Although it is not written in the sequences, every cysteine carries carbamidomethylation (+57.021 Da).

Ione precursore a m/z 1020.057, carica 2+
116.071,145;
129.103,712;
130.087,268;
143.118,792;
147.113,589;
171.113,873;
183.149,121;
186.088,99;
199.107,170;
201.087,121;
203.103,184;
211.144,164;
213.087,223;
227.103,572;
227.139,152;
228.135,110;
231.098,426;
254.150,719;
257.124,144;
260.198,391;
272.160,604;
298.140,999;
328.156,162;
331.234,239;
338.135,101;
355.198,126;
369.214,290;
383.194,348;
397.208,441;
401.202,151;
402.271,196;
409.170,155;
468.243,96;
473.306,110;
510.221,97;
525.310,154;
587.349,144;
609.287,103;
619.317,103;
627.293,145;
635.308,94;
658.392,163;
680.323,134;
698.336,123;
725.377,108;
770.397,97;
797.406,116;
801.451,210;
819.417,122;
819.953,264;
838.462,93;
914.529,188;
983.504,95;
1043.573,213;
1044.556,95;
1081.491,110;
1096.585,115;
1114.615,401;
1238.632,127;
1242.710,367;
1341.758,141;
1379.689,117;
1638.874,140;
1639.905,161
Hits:
  AVTEPEAVKAELE(me)ANAAAIK (0.90)
Modified residues: methylation on E13
Theoretical neutral mass: 2038.0946 Da
Source protein: 5-methyltetrahydropteroyltriglutamate--homocysteine S-methyltransferase (met-8, Q1K5P6)
Protein positions: 370-389
Species: Neurospora crassa
Order not shown by the fragments: A1-V2, P5-E6
Ion assignments:
- y1-18, 129.103
- y1-17, 130.087
- a2, 143.118
- y1, 147.113
- b2, 171.113
- int. AN, 186.088
- int. EP-28, 199.107
- int. EA, 201.087
- int. TE-28, 203.103
- int. TE-18, 213.087
- int. EP, 227.103
- int. TE, 231.098
- b3-18, 254.150
- int. ANA, 257.124
- y2, 260.198
- b3, 272.160
- int. PEA, 298.140
- y3, 331.234
- b4-18, 383.194
- int. PEAV, 397.208
- b4, 401.202
- y4, 402.271
- y5, 473.306
- y6, 587.349
- b6-18, 609.287
- b6, 627.293
- y7, 658.392
- b7-18, 680.323
- b7, 698.336
- b8, 797.406
- y8, 801.451
- b16^2, 819.417
- y16^2, 819.953
- y9, 914.529
- y10, 1043.573
- y11-18, 1096.585
- y11, 1114.615
- y12, 1242.710
- y13, 1341.758
- y16, 1638.874

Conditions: This one is from Neurospora crassa. Recorded for this sample: strain: FGSC 2489; genotype: wild type; medium: Vogel's salts, pre-grown on 2% sucrose; treatment: D-galacturonic acid + L-rhamnose; dose: 1 mM each; time: 2 minute. Digestion enzyme: trypsin. Data were collected on Q Exactive.